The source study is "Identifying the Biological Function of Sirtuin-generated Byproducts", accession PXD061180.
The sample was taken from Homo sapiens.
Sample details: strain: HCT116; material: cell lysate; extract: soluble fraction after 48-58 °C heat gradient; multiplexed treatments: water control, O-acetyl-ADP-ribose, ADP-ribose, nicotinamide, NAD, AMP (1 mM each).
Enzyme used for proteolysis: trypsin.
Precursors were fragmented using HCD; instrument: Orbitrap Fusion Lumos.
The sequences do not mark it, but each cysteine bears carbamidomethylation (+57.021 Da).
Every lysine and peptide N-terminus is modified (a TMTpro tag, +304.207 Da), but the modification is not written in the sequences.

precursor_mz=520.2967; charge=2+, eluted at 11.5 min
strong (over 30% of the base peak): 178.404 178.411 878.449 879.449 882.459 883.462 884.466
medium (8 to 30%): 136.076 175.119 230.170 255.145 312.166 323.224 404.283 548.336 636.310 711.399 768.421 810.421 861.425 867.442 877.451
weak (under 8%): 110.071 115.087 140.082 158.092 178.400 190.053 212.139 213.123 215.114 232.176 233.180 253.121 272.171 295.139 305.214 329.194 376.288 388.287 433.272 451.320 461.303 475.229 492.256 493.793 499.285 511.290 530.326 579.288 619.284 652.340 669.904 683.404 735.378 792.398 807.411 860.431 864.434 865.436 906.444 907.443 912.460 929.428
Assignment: VGSYGPR
ID confidence: 99%
Elemental formula: C40[13C]7H75N11[15N]2O13; Calculated mass: 1038.5783 Da; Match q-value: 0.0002; Observed mass: 1038.579 Da; Specificity: one end was not made by the enzyme
Interpreted peaks: [(136.076, "immonium Y"), (158.092, "y(1)-NH3"), (175.119, "y(1)"), (255.145, "y(2)-NH3"), (272.171, "y(2)"), (305.214, "tag ion"), (312.166, "y(3)-NH3"), (329.194, "y(3)"), (376.288, "a(1)"), (404.283, "b(1)"), (461.303, "b(2)"), (475.229, "y(4)-NH3"), (492.256, "y(4)"), (511.290, "precursor-H2O 2+"), (530.326, "b(3)-H2O"), (548.336, "b(3)"), (579.288, "y(5)"), (619.284, "y(6)-NH3"), (636.310, "y(6)"), (683.404, "a(4)"), (711.399, "b(4)"), (768.421, "b(5)")]